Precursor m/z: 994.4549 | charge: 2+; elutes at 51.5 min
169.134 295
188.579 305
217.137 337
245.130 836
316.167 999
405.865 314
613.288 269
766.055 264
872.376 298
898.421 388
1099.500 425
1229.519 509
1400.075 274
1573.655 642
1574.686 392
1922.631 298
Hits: {"LMAVSEQMAENHYAEHK": "90%"}
Modifications: none | Calculated monoisotopic mass: 1986.8928 Da | Matched intensity: 63% | Bonds covered: 5 of 16 | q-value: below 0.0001 | Taxon: Bacillus atrophaeus
Matched peaks:
| m/z | ion |
|---|---|
| 316.167 | b3 |
| 245.130 | b2 |
| 1573.655 | y13 |
| 1229.519 | y10 |
| 898.421 | y7 |
| 217.137 | a2 |
| 872.376 | y15^2 |
| 613.288 | b6-18 |

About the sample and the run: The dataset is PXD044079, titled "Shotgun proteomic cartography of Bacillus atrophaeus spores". The biological source of the sample is Bacillus atrophaeus ATCC 9372. The sample was digested using trypsin. Mass spectrometer: Q Exactive HF.